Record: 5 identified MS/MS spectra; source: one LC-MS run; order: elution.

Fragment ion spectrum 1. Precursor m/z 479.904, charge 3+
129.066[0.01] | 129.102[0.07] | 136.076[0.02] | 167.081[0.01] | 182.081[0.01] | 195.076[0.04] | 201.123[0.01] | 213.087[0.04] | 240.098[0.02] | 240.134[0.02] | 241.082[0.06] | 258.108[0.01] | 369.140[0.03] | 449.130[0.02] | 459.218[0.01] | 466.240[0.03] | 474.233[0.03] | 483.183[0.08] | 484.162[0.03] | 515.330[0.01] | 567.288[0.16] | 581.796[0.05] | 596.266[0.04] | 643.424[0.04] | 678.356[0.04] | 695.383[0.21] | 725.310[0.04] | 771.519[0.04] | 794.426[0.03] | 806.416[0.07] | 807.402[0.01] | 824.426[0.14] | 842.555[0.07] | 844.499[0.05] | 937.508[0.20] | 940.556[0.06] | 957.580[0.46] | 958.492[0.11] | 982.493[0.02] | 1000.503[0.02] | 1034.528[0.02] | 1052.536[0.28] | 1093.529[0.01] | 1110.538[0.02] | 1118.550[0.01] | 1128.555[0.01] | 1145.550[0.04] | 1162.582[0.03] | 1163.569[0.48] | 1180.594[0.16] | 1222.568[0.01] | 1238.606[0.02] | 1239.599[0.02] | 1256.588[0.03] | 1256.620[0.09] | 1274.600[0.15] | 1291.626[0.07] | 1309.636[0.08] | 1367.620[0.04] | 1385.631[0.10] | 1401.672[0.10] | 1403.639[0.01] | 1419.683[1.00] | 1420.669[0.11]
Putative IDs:
- QEQDLEKTRQY (high, 99%)
Modified residues: none | Stretches of unproven order: none
Fragment matches:
136.08,Imm-Y
182.08,y1
240.10,b2-H2O
241.08,b2-NH3
258.11,b2
369.14,b3-NH3
466.24,y3
483.18,b4-H2O
484.16,b4-NH3
567.29,y4
581.80,y9-H2O 2+
596.27,b5-H2O
678.36,y5-NH3
695.38,y5
725.31,b6-H2O
806.42,y6-H2O
807.40,y6-NH3
824.43,y6
937.51,y7
1034.53,y8-H2O
1052.54,y8
1128.56,b9
1162.58,y9-H2O
1163.57,y9-NH3
1180.59,y9
1238.61,b10-H2O
1239.60,b10-NH3
1256.62,b10
1291.63,y10-H2O
1309.64,y10

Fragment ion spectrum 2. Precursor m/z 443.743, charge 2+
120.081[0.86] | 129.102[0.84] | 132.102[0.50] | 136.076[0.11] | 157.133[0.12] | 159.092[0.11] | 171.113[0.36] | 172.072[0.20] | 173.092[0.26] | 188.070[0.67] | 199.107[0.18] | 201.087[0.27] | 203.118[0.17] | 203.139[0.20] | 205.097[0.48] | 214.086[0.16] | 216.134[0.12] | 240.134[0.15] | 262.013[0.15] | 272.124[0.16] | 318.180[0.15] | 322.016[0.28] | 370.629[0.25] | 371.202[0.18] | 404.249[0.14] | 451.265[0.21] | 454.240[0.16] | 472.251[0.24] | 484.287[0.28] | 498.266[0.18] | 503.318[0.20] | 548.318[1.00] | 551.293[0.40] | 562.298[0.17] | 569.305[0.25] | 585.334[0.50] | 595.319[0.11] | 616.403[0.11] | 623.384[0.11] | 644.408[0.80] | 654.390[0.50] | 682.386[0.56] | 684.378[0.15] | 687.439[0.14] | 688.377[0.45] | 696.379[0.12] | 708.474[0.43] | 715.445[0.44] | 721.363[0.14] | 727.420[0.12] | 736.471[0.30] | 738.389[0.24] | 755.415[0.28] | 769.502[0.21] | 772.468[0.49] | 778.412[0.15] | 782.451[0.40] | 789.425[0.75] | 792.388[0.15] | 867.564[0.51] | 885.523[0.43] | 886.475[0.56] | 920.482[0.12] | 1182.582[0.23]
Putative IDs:
- PTGNKALW (high, 99%)
Modified residues: none | Stretches of unproven order: G3-K5
Fragment matches:
159.09,Imm-W
171.11,a2
199.11,b2
205.10,y1
318.18,y2
498.27,b5
551.29,b6-H2O
569.31,b6
654.39,a7
682.39,b7
688.38,y6
789.43,y7
886.48,precursor
Probably mixed in: AEALVSKGL [z=2] - y1 132.10, b2 201.09, b3 272.12, y4 404.25, y5 503.32, y6 616.40, y7 687.44

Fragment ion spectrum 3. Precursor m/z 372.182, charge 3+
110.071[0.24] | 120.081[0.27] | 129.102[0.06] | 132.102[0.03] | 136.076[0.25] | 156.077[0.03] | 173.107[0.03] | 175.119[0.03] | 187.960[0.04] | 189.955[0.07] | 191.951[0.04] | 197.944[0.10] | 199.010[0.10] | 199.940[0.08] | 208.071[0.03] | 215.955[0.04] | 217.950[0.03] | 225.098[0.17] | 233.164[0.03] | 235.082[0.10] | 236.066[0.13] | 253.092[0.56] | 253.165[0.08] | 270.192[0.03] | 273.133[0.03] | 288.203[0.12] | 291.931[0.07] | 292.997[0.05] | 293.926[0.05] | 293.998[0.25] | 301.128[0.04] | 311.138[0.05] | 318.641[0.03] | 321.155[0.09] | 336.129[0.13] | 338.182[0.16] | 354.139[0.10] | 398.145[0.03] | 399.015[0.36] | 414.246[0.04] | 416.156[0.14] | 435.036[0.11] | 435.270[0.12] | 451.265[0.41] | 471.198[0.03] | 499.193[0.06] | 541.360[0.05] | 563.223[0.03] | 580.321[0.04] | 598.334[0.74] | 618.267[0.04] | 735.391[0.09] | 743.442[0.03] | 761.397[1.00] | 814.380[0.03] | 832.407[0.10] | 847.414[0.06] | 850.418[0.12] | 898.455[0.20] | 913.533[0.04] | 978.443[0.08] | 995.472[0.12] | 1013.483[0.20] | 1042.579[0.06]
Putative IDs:
- TDHYFLRY (high, 99%)
Modified residues: none | Stretches of unproven order: R7-Y8
Fragment matches:
110.07,Imm-H
120.08,Imm-F
136.08,Imm-Y
225.10,int. DH-CO
253.09,int. DH
270.19,int. LR
273.13,int. HY-CO
301.13,int. HY
311.14,int. YF
321.16,y2-NH3
336.13,b3-H2O
338.18,y2
354.14,b3
416.16,int. DHY
451.27,y3
499.19,b4-H2O
563.22,int. DHYF
580.32,y4-H2O
598.33,y4
761.40,y5
898.46,y6
995.47,y7-H2O
1013.48,y7

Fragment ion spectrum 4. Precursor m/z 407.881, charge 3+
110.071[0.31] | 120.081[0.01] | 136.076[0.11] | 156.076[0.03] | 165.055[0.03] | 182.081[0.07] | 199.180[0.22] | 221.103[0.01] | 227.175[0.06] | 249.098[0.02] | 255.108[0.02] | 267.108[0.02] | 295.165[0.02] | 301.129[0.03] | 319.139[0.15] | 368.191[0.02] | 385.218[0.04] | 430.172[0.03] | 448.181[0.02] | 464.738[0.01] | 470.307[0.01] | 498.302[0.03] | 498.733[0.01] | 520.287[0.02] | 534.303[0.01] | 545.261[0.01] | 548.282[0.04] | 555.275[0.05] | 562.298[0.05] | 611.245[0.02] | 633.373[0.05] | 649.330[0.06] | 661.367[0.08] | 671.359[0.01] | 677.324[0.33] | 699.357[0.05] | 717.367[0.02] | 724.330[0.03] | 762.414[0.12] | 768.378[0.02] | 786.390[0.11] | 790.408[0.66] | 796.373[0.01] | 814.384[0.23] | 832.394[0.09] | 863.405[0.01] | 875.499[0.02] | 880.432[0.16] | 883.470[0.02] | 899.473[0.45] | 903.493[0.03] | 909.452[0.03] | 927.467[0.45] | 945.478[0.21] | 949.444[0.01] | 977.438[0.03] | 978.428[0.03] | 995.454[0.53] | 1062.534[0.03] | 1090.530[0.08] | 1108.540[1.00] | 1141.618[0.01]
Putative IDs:
- LLDRLYEHY (high, 99%)
Modified residues: none | Stretches of unproven order: none
Fragment matches:
110.07,Imm-H
136.08,Imm-Y
182.08,y1
199.18,a2
227.18,b2
249.10,int. EH-H2O
267.11,int. EH
301.13,y2-H2O
319.14,y2
385.22,int. LDR
430.17,y3-H2O
448.18,y3
470.31,a4
498.30,b4
548.28,int. DRLY
562.30,int. RLYE
611.25,y4
724.33,y5
863.41,y6-NH3
875.50,a7
880.43,y6
903.49,b7
977.44,y7-H2O
978.43,y7-NH3
995.45,y7
1090.53,y8-H2O
1108.54,y8

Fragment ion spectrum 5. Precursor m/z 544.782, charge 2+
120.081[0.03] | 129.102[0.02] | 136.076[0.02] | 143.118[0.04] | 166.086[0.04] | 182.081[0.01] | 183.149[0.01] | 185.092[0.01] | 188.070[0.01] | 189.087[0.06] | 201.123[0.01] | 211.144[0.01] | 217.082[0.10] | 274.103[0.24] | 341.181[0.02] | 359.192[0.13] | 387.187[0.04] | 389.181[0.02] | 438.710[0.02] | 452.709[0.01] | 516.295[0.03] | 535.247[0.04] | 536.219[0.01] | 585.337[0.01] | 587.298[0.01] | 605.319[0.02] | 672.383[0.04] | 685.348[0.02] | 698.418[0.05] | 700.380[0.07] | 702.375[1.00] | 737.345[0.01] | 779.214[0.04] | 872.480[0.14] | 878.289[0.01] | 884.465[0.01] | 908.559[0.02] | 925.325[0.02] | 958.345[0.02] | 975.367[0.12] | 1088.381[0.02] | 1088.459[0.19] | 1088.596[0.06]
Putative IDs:
- SEGIPIMRW (high, 99%)
Modified residues: none | Stretches of unproven order: S1-E2, I6-R8
Fragment matches:
183.15,int. IP-CO
189.09,a2
211.14,int. IP
217.08,b2
274.10,b3
359.19,a4
387.19,b4
605.32,y4
685.35,y5-NH3
702.38,y5
872.48,y7
884.47,b8

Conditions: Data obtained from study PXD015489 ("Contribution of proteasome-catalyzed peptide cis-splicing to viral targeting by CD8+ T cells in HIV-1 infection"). Sample: Homo sapiens. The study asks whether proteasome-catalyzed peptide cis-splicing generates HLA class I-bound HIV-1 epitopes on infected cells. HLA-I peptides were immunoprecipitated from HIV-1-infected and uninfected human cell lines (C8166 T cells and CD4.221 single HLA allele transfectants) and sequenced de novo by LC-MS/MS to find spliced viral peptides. Recorded for this sample: strain: C8166; material: T cell line cells; treatment: uninfected; extract: HLA class I-bound peptides (W6/32 immunoprecipitation). Digestion enzyme: none used. Acquisition was done on Orbitrap Fusion Lumos.